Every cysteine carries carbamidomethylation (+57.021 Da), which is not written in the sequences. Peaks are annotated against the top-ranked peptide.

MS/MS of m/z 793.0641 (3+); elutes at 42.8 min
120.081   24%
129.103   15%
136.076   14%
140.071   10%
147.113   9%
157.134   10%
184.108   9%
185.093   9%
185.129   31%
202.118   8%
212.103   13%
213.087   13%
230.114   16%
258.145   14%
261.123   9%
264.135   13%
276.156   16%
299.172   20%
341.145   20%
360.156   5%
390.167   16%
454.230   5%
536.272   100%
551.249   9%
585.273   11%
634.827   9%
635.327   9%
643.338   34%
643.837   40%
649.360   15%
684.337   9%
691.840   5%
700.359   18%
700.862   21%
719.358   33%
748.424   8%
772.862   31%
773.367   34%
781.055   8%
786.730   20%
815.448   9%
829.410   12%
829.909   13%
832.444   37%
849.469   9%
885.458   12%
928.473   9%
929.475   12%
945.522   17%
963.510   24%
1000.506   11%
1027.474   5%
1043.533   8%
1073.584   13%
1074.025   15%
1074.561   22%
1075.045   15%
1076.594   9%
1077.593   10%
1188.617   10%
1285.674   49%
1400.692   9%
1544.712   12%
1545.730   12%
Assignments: 120.08 [imm F], 129.10 [y1-H2O], 136.08 [imm Y], 147.11 [y1], 202.12 [a2], 212.10 [b2-H2O], 213.09 [b2-NH3], 230.11 [b2], 258.15 [y2-H2O], 276.16 [y2], 360.16 [b3-NH3], 390.17 [internal-PYE], 536.27 [y4], 649.36 [y5], 748.42 [y6], 786.73 [parent-H2O³⁺], 832.44 [y7-NH3], 849.47 [y7], 928.47 [y16²⁺], 945.52 [y8-H2O], 963.51 [y8], 1000.51 [y18²⁺], 1074.03 [y19²⁺], 1076.59 [y9], 1077.59 [y9 M+1]
Proposed peptide: QTFGSSGTDKQYLNTVIPYEK via the M+1 peak [probable]
Modified residues: none; Molecular formula: C106H162N26O36; Calculated monoisotopic mass: 2375.1645 Da; Precursor neutral mass: 2376.170 Da (M+1 peak); Stretches of unproven order: Q1-T2, G4-S5, S6-Y12, P18-Y19

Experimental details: The sample analysed here came from Homo sapiens. The sample was digested using trypsin. Precursor fragmentation: HCD.